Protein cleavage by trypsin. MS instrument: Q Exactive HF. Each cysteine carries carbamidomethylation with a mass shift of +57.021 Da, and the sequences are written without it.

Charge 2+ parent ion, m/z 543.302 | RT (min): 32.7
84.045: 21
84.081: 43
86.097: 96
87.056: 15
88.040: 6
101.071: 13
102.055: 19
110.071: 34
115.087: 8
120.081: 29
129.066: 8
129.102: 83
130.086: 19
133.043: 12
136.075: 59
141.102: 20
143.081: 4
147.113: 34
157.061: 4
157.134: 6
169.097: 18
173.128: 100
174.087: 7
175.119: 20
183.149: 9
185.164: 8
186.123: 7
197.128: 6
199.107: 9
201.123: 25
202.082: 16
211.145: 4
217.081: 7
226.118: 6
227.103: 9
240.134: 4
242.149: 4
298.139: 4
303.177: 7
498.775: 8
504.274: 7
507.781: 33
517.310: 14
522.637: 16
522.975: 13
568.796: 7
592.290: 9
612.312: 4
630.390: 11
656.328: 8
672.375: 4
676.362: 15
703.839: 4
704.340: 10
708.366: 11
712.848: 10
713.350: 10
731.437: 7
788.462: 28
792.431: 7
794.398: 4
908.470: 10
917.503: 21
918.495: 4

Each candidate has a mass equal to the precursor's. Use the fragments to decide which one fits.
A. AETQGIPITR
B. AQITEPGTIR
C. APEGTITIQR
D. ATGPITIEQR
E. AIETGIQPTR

C. b and y ions matched in the spectrum: 2 for A, 3 for B, 10 for C, 3 for D and 2 for E.

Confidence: almost certain, 99%
Peak assignments: imm(E-H2O) = 84.045, imm(L/I) = 86.097, imm(Q) = 101.071, imm(E) = 102.055, a_2 = 141.102, b_2 = 169.097, y_1 = 175.119, b_3 = 298.139, y_2 = 303.177, y_9-H2O²⁺ = 498.775, y_9²⁺ = 507.781, y_4 = 517.310, y_5 = 630.390, y_6 = 731.437, y_7 = 788.462, y_8 = 917.503